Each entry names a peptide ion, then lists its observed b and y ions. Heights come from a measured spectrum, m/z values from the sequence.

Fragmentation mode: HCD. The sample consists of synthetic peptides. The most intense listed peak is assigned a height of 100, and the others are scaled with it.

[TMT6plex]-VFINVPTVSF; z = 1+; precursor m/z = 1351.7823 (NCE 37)
253.118 <2> [y2+]  329.239 <36> [b1+]  476.307 <51> [b2+]  550.287 <2> [y5+]  589.391 <38> [b3+]
703.434 <100> [b4+]  802.502 <17> [b5+]  1000.603 <3> [b7+]

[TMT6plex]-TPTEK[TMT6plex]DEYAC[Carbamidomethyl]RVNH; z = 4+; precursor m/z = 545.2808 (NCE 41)
156.077 <75> [y1+]  270.120 <11> [y2+]  331.218 <76> [b1+]  343.164 <4> [y5++]  369.188 <4> [y3+]
378.682 <5> [y6++]  460.214 <4> [y7++]  508.313 <16> [b5++]  525.289 <4> [y4+]  529.318 <18> [b3+]
565.827 <100> [b6++]  603.978 <23> [b11+++]  616.635 <6> [y13+++]  630.348 <73> [b7++]  637.001 <8> [b12+++]
658.361 <12> [b4+]  675.016 <37> [b13+++]  685.320 <19> [y5+]  711.879 <19> [b8++]  747.398 <11> [b9++]
756.357 <25> [y6+]  760.878 <3> [y10++]  827.413 <5> [b10++]  875.923 <7> [y12++]  919.420 <15> [y7+]
924.449 <4> [y13++]  1048.463 <4> [y8+]  1163.490 <5> [y9+]

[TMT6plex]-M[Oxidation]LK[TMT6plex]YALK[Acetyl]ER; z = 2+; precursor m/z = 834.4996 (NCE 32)
175.119 <100> [y1+]  304.162 <14> [y2+]  377.206 <15> [b1+]  474.267 <15> [y3+]  490.290 <3> [b2+]
541.328 <6> [b5++]  587.351 <15> [y4+]  589.858 <11> [y7++]  597.870 <4> [b6++]  646.400 <31> [y8++]
658.388 <23> [y5+]  682.922 <12> [b7++]  747.444 <7> [b8++]  821.452 <38> [y6+]  847.548 <7> [b3+]
1178.709 <15> [y7+]  1194.732 <4> [b6+]  1291.794 <26> [y8+]  1364.838 <3> [b7+]  1493.880 <10> [b8+]

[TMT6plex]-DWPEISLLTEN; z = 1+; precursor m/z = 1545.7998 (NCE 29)
345.197 <30> [b1+]  531.276 <71> [b2+]  757.372 <47> [b4+]  870.456 <78> [b5+]  957.488 <53> [b6+]
1015.531 <14> [y9+]  1070.572 <66> [b7+]  1183.656 <100> [b8+]  1201.610 <10> [y10+]  1284.704 <32> [b9+]
1413.746 <42> [b10+]